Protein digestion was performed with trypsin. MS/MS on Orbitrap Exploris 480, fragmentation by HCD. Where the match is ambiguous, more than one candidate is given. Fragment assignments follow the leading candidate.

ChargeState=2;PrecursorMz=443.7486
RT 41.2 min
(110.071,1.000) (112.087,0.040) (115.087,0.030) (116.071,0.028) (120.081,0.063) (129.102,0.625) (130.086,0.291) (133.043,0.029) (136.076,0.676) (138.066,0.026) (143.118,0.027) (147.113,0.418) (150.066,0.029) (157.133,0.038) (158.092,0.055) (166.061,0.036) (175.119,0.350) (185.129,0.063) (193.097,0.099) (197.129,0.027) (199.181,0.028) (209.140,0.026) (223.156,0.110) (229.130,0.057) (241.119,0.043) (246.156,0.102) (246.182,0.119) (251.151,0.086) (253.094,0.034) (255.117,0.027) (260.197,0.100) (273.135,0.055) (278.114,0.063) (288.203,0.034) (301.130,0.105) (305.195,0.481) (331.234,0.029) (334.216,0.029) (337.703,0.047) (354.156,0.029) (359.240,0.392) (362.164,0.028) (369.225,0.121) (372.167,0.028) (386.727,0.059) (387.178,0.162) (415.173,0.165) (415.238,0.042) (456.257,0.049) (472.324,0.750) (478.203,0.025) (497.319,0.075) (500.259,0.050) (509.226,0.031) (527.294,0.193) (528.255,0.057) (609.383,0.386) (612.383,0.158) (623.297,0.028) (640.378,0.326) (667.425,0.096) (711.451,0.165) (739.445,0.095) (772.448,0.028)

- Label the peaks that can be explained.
  y1+ +R	175.119
y2+ +A	246.156
y3+ +I	359.240
y4+ +I	472.324
y5+ +H	609.383
y5++	305.195
y6+ +Y	772.448
y6++	386.727
y7++ +G	415.238
b3+ +GGY	278.114
b4+ +H	415.173
b5+ +I	528.255
y1-NH3+	158.092
y2-NH3+	229.130
a4+	387.178
a5+	500.259
int. IA-CO	157.133
int. IA	185.129
int. HI-CO	223.156
int. HI	251.151
int. YH-CO	273.135
int. YH	301.130
imm. H	110.071
imm. R-NH3	112.087
imm. Y	136.076

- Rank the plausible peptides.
  GGYHIIAR, probability 99%

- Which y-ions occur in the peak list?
  y1, y2, y3, y4, y5, y6 and y7.